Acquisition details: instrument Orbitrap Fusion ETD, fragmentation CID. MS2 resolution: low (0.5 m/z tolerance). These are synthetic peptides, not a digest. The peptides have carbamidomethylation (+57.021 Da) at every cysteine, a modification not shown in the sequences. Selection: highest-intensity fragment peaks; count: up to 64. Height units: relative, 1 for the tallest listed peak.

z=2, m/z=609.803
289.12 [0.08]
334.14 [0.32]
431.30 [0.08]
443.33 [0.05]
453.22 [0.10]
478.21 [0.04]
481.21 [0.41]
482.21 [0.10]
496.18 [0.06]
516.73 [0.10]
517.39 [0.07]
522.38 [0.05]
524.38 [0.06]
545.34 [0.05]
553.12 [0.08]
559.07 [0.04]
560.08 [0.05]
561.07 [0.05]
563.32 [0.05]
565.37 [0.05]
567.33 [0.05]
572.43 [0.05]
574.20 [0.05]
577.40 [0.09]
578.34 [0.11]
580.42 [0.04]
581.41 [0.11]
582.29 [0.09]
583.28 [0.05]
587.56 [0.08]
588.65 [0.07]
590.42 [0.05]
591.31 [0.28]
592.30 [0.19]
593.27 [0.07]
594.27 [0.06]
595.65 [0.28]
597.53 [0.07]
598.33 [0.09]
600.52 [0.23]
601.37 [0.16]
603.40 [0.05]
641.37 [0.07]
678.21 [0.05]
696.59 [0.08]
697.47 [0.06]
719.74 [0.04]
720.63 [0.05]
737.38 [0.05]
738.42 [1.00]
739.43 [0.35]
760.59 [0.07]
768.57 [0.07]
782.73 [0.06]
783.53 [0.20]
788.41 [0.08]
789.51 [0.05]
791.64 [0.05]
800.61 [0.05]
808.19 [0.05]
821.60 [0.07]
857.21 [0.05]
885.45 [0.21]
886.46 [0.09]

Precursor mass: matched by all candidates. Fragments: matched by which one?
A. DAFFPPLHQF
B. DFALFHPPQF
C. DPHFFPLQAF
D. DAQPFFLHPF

Candidate A: DAFFPPLHQF. Looking at matched b and y ions, we get 10 for A, 4 for B, 1 for C and 3 for D.

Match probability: 99%
Explained peaks:
431.30	y3 +HQF
641.37	y5 +PL
738.42	y6 +P
885.45	y7 +F
516.73	y8(2+) +F
334.14	b3 +DAF
481.21	b4 +F
578.34	b5 +P
788.41	b7 +PL
453.22	a4
482.21	b4 iso1
739.43	y6 iso1
886.46	y7 iso1